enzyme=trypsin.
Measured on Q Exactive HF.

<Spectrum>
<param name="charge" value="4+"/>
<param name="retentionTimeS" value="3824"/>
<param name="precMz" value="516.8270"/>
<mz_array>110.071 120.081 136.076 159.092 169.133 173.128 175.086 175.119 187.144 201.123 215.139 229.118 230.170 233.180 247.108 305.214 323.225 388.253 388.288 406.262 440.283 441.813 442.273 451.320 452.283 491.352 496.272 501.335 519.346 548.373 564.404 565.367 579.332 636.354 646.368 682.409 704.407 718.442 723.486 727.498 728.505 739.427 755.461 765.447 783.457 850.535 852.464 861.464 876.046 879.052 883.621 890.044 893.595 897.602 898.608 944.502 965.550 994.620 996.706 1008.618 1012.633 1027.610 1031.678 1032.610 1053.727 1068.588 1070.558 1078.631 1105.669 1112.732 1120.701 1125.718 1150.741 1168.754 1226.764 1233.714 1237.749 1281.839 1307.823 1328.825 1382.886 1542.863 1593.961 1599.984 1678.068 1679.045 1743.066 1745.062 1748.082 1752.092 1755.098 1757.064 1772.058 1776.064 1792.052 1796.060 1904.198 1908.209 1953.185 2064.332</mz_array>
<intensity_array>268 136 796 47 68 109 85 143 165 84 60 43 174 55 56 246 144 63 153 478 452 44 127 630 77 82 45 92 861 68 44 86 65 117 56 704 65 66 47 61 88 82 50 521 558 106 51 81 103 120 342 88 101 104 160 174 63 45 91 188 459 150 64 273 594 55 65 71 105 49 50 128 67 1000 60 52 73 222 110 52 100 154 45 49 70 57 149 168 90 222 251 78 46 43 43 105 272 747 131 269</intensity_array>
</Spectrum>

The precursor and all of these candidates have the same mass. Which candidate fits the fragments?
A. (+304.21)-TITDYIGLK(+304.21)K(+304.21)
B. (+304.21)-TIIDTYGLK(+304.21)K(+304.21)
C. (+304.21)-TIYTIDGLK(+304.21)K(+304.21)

The peptide is (+304.21)-TIYTIDGLK(+304.21)K(+304.21) (C). Matched fragment ions of the b and y series: 7 for A, 7 for B and 12 for C.

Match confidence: very high
What each peak is:
m/z 136.08: Imm-Y
m/z 187.14: int(TI-CO)
m/z 201.12: int(ID-CO)
m/z 215.14: int(TI)
m/z 229.12: int(ID)
m/z 305.21: tag ion
m/z 406.26: b1
m/z 451.32: y1
m/z 491.35: a2
m/z 501.34: b2-H2O
m/z 519.35: b2
m/z 682.41: b3
m/z 718.44: int(DGLK(+304.21))
m/z 755.46: a4
m/z 765.45: b4-H2O
m/z 783.46: b4
m/z 883.62: y2
m/z 996.71: y3
m/z 1053.73: y4
m/z 1068.59: b7
m/z 1150.74: y5-H2O
m/z 1168.75: y5
m/z 1281.84: y6
m/z 1382.89: y7